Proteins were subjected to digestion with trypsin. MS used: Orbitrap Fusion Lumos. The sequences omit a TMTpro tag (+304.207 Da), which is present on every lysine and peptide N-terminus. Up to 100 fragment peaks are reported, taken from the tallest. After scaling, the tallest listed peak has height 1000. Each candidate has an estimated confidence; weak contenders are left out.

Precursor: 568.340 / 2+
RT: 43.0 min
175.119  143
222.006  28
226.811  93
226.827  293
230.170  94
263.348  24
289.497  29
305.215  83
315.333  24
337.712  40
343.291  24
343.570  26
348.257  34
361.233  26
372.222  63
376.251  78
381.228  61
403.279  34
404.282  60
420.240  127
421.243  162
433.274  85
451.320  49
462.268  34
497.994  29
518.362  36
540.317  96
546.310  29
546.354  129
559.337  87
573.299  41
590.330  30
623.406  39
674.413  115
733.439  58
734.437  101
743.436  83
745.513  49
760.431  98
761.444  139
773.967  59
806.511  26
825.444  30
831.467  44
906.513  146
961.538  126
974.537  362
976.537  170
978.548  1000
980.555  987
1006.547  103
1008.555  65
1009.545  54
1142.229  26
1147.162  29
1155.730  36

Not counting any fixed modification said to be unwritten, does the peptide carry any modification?
No modification to report.

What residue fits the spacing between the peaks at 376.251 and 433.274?
Delta = 57.023; match: glycine (G) (residue mass 57.021).

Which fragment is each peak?
y1: 175.119
intact tag: 305.215
a1: 348.257
b1: 376.251
b2: 433.274
y4: 462.268
a3: 518.362
b3: 546.354
parent-18^2: 559.337
y5-17: 573.299
y5: 590.330
b4: 674.413
b5-18: 743.436
y7: 760.431
b5: 761.444

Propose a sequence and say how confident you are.
AGIQSISR (0.99)

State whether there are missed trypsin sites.
Zero.